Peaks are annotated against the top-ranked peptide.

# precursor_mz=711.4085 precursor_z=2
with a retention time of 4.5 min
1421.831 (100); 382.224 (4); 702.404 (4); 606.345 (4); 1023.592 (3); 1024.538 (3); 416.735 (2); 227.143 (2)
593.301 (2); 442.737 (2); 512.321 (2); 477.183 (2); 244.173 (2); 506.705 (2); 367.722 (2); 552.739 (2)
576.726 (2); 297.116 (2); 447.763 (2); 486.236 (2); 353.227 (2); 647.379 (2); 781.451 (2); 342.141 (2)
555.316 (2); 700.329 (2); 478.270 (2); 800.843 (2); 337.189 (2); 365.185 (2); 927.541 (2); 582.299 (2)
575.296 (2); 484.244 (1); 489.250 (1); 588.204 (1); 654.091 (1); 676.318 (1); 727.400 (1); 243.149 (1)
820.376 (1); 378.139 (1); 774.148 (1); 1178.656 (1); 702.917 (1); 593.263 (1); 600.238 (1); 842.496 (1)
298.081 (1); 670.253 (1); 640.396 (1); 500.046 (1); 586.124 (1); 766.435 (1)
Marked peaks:
y6	727.40
y9 +PAK	1023.59
b11	1178.66
y2-NH3	227.14
y4-H2O	484.24
b5-H2O	478.27
precursor-H2O++	702.40
Peptide matches:
* KAAQPAKPKEEPK (confidence 90%)
Theoretical neutral mass: 1420.8038 Da
Share of listed intensity explained: 8%
Backbone bonds with an ion: 3 of 12
Protein match: Probable elongation factor 1-gamma 1 (At1g09640, O04487)
Position in protein: 219-231
Taxon: Arabidopsis thaliana
Measured neutral mass: 1420.802 Da
Residues the ladder does not order: K1-Q4, P5-K7, P8-E11, P12-K13

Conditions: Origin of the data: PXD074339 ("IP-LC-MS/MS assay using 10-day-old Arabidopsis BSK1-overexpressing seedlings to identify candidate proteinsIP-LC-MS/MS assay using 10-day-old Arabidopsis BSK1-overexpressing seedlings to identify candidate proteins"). Sampled organism(s): Arabidopsis thaliana. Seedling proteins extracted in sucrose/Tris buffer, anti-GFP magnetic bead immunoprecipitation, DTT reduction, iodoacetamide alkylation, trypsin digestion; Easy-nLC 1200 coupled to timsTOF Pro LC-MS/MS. Experimental condition: material: seedlings; time: 10 days; extract: anti-GFP immunoprecipitation. Proteolysis: trypsin. Spectra from timsTOF Pro, fragmentation method CID.